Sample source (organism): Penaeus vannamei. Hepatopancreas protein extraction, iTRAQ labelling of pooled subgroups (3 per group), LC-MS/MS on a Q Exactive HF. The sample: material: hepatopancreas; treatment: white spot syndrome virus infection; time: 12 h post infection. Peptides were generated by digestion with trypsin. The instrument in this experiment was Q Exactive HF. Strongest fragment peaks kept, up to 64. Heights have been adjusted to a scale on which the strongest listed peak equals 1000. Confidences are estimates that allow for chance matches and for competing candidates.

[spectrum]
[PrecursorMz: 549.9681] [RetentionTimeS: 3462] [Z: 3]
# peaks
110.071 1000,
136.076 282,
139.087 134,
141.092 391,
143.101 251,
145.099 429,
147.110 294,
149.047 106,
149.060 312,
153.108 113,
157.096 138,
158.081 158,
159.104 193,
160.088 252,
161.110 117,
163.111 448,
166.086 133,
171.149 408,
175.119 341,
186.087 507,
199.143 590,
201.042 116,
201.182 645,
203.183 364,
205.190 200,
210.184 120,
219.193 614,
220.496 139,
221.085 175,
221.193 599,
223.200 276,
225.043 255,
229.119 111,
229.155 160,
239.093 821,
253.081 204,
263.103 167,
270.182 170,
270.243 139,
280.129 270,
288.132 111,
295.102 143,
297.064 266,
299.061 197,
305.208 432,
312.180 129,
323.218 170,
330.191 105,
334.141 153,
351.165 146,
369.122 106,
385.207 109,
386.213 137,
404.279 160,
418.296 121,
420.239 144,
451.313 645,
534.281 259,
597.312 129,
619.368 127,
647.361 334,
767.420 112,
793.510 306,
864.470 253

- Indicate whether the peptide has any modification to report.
  Yes. Reportable: an iTRAQ 8-plex tag on the N-terminus.

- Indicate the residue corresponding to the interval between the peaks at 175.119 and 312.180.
  It works out to 137.061, which fits histidine (H) (residue mass 137.059).

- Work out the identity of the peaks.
  immonium H	110.071
y1	175.119
y2	312.180
b1	420.239
b2	534.281
y5	597.312
a3	619.368
b3	647.361
y7	767.420
y8	864.470

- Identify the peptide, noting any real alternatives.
  [iTRAQ8plex]-DNLHPGIGVEHR [0.99]

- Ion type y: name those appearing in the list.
  y1, y2, y5, y7 and y8.